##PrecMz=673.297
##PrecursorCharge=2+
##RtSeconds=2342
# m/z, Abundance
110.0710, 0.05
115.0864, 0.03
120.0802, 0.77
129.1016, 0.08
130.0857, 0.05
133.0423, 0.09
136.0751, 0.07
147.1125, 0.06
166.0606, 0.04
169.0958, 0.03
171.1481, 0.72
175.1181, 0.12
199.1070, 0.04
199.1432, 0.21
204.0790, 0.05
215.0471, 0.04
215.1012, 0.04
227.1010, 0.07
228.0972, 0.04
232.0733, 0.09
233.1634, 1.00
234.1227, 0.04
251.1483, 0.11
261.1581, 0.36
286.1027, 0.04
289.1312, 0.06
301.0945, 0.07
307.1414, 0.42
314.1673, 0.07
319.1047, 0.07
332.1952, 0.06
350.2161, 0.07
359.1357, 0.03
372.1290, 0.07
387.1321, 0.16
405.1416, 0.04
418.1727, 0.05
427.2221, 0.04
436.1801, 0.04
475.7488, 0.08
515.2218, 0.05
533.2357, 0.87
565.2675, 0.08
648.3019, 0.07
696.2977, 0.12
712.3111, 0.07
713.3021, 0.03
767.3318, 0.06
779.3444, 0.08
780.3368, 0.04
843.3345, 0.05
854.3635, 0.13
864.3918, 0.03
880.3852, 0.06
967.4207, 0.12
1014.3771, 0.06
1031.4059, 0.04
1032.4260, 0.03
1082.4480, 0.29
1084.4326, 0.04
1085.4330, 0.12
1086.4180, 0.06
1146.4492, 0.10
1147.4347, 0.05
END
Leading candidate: FIAC(cam)SAYPEC(cam)K (99%)
PTMs: carbamidomethylation on C4 and carbamidomethylation on C10; Chemical formula: C59H88N14O18S2; Share of listed intensity explained: 61%; Species: Nitrospira moscoviensis
Annotated peaks:
imm(F)	120.0802
y1-H2O+	129.1016
y1-NH3+	130.0857
imm(C(cam))	133.0423
imm(Y)	136.0751
y1+	147.1125
int(PE-CO)	199.1070
int(AC(cam)-CO)	204.0790
int(PE)	227.1010
int(AC(cam))	232.0733
a2+	233.1634
b2+	261.1581
y2-H2O+	289.1312
int(AC(cam)S-H2O)	301.0945
y2+	307.1414
int(AC(cam)S)	319.1047
b3+	332.1952
int(PEC(cam))	387.1321
y3-H2O+	418.1727
y3+	436.1801
y4-H2O+	515.2218
y4+	533.2357
y5+	696.2977
y6+	767.3318
y7+	854.3635
y9+	1085.4330

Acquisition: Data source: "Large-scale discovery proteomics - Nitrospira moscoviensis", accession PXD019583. Organism of origin: Nitrospira moscoviensis. The proteins underwent trypsin digestion. The peptides were measured on Q Exactive.